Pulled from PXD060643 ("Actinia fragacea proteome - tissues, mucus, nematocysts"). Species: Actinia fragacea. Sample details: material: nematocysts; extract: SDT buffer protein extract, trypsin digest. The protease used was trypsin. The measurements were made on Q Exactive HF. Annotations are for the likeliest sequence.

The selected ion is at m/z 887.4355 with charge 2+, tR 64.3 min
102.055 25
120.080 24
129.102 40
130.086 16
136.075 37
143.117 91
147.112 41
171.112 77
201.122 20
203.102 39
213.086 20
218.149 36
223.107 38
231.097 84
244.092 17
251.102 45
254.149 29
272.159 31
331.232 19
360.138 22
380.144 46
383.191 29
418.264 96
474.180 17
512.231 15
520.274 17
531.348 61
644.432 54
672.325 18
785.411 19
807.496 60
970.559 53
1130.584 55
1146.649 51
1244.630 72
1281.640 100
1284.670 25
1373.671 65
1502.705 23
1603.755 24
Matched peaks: E immonium at 102.06, y1-H2O at 129.10, y1-NH3 at 130.09, Y immonium at 136.08, a2 at 143.12, y1 at 147.11, b2 at 171.11, y2-NH3 at 201.12, int(TE-CO) at 203.10, int(TE-H2O) at 213.09, y2 at 218.15, int(TE) at 231.10, int(EN) at 244.09, b3-H2O at 254.15, b3 at 272.16, y3 at 331.23, int(TEE) at 360.14, b4-H2O at 383.19, y4 at 418.26, int(TEEN) at 474.18, b5-H2O at 512.23, y5 at 531.35, y6 at 644.43, y7 at 807.50, y8 at 970.56, y9 at 1130.58, y10 at 1244.63, y11 at 1373.67, y12 at 1502.71, y13 at 1603.76
Putative peptide: AVTEENC(+57.02)YYLLSLAK
Conf.: 0.90
Alternative assignments: n/a
Elemental formula: C79H124N18O26S
Mass error: -5.1 ppm
Explained intensity: 77%
Measured neutral mass: 1772.856 Da
Stretches of unproven order: A1-V2